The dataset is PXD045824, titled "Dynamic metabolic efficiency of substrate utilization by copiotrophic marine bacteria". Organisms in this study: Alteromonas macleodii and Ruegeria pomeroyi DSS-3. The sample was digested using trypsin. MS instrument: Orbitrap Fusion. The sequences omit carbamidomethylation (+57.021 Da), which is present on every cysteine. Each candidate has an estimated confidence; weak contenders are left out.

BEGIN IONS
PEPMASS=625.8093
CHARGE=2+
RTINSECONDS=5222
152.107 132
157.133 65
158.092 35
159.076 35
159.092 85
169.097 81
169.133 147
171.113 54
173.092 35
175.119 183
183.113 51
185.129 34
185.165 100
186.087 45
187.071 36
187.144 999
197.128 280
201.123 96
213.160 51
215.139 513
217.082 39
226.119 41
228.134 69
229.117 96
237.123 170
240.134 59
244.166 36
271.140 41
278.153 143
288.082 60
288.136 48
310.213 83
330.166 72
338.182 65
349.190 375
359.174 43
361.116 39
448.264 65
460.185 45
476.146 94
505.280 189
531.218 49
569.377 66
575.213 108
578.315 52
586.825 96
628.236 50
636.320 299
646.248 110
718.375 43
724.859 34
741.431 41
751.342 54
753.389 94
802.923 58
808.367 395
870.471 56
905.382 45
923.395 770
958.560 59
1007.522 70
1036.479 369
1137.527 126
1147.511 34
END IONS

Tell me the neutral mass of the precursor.
The calculation (m/z − 1.00728) × 2 returns 1249.604 Da.

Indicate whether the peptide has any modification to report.
The answer is no.

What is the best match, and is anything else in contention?
1. LTIDGDMGVAMK - 0.99

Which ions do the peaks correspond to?
  187.144 a2
  923.395 y9
  215.139 b2
  808.367 y8
  349.190 y3
  1036.479 y10
  636.320 y6
  197.128 b2-H2O
  505.280 y5
  278.153 y2
  1137.527 y11
  201.123 int(ID-CO)
  229.117 int(ID)
  310.213 b3-H2O
  330.166 int(TID)
  228.134 int(GVA)
  288.082 int(DGD)
  751.342 y7
  171.113 int(VA)
  288.136 int(MGV)
  905.382 y9-H2O
  359.174 int(MGVA)
  361.116 int(GDMG)

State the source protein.
Sterol carrier family protein (SPO1415, Q5LTJ9, Ruegeria pomeroyi), residues 79 to 90.

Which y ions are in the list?
y2, y3, y5, y6, y7, y8, y9, y10 and y11.

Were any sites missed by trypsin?
Zero missed sites.

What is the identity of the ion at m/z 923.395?
The signal at m/z 923.395 corresponds to y9, namely the last 9 residues (DGDMGVAMK), charge 1+.